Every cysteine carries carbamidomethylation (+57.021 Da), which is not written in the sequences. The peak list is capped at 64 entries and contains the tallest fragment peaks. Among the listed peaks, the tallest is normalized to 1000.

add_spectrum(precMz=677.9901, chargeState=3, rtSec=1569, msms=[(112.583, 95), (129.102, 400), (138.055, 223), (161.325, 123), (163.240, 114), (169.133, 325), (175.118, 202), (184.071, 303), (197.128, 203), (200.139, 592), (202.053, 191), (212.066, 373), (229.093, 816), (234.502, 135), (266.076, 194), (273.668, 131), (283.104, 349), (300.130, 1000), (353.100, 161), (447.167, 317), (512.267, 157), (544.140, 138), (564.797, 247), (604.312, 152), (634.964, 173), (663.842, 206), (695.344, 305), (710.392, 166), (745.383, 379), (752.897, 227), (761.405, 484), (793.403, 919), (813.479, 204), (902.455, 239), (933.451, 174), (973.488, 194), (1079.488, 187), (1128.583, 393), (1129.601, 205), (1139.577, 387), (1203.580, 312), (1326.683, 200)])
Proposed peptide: NNAM(ox)PVSVETAQHTTIM(ox)R
Chance of being right: 0.90
Modifications: oxidation on M4 and oxidation on M17
Monoisotopic mass: 2030.9514 Da
Error: -1.4 ppm
Cleavages seen: 8 of 17
Neutral mass: 2030.948 Da
Residues whose order the peaks leave open: P5-V6, S7-V8, E9-T10, Q12-M17
Peak identities: 300.13: b3, 793.40: y14++, 229.09: b2, 761.41: y14-CH4SO++, 1139.58: y10-CH4SO, 212.07: b2-NH3, 283.10: b3-NH3, 169.13: int. PV-CO, 447.17: b4, 1203.58: y10, 695.34: y12++, 902.46: y7, 197.13: int. PV, 175.12: y1, 973.49: y8, 710.39: y6-CH4SO

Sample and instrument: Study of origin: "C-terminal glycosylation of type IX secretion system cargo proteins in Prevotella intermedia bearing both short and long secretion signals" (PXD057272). The biological source of the sample is Prevotella intermedia ATCC 25611 = DSM 20706. Sample conditions: strain: ATCC 25611; medium: brain-heart infusion and tryptic soy broth with hemin, vitamin K and cysteine; time: 24 h growth. Digestion enzyme: trypsin. MS/MS acquired on Orbitrap Fusion Lumos.